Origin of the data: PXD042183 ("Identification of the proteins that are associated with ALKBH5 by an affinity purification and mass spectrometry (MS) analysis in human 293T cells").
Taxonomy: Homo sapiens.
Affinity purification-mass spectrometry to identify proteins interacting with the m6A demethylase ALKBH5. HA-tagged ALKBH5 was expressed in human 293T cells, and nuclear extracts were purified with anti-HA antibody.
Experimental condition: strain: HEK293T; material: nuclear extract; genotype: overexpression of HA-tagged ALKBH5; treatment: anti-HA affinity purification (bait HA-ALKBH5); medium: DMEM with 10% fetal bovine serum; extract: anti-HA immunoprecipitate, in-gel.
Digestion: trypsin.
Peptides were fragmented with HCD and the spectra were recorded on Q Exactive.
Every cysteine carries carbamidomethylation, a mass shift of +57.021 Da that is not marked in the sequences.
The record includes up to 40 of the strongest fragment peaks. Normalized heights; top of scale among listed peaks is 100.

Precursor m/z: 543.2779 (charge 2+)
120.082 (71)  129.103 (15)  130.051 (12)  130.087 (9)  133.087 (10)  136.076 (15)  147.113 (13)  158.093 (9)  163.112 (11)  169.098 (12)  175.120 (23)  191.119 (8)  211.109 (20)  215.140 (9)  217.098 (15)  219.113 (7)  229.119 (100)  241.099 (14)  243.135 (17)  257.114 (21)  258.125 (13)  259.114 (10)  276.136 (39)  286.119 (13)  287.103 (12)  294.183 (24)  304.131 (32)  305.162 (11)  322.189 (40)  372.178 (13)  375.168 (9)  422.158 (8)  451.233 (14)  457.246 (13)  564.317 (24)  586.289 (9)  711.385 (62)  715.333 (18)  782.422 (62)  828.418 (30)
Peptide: [Acetyl]-NFAFLEFR (fair, 75%)
Assigned peaks: imm. F 120.082, y1-NH3 158.093, y1 175.120, int(FA-CO) 191.119, int(LE-CO) 215.140, int(FA) 219.113, int(LE) 243.135, a2 276.136, b2-H2O 286.119, b2-NH3 287.103, b2 304.131, y2-NH3 305.162, y2 322.189, b3 375.168, y3 451.233, y4 564.317, y5 711.385, y6 782.422